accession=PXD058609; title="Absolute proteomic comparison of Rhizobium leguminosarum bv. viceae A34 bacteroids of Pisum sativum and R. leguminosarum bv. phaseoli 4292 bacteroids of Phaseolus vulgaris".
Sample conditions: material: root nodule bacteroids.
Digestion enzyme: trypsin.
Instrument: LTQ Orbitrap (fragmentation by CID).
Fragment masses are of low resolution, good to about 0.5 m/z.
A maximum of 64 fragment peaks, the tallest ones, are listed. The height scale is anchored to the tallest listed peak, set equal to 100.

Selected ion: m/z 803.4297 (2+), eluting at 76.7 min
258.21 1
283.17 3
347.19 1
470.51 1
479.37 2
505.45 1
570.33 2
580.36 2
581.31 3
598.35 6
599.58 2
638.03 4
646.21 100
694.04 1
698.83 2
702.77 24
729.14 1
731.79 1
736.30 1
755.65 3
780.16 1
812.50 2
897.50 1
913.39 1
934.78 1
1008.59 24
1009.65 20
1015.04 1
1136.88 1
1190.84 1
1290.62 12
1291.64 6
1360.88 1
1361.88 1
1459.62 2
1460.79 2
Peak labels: y7+ (755.65); y8+ (812.50); y10+ (1008.59); y13+ (1290.62); y13++ (646.21); y14++ (702.77); b6+ (598.35); b6-NH3+ (581.31); y13+ isotope (1291.64)
Suggested sequence: AMLPGQPVGGGFFTVK
How sure: 0.99
Mods: none
Calculated mass: 1604.8385 Da
Precursor error: +4.0 ppm
Matched intensity: 75%
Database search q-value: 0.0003
Neutral mass: 1604.845 Da
Order not shown by the fragments: A1-M2, P4-Q6, P7-V8, G10-K16